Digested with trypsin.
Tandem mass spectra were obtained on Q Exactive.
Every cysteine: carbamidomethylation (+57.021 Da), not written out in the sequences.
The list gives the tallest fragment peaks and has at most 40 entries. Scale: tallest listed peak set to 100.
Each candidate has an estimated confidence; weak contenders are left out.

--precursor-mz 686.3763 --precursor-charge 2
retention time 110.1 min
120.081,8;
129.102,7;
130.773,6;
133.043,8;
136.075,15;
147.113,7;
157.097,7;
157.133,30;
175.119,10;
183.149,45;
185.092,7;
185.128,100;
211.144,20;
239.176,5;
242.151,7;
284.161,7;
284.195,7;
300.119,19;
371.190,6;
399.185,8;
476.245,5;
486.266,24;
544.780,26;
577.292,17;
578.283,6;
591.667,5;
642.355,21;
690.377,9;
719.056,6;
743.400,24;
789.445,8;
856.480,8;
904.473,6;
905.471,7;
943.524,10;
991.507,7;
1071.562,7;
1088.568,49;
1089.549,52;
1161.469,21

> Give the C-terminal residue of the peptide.
K (lysine).

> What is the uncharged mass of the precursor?
1370.738 Da, i.e. (m/z − 1.00728) × 2.

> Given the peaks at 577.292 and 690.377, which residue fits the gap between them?
The distance between the peaks is 113.085, which fits the residue mass of leucine or isoleucine (L/I), 113.084.

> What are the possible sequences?
ALVPSDVLTASNGK, confident

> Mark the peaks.
| m/z | ion |
|---|---|
| 147.113 | y1 |
| 476.245 | y5 |
| 577.292 | y6 |
| 690.377 | y7 |
| 789.445 | y8 |
| 904.473 | y9 |
| 991.507 | y10 |
| 1088.568 | y11 |
| 544.780 | y11^2 |
| 185.128 | b2 |
| 284.195 | b3 |
| 129.102 | y1-H2O |
| 157.133 | a2 |
| 157.097 | internal PS-CO |
| 185.092 | internal PS |
| 284.161 | internal VPS |
| 300.119 | internal PSD |
| 399.185 | internal VPSD |
| 905.471 | y9 iso1 |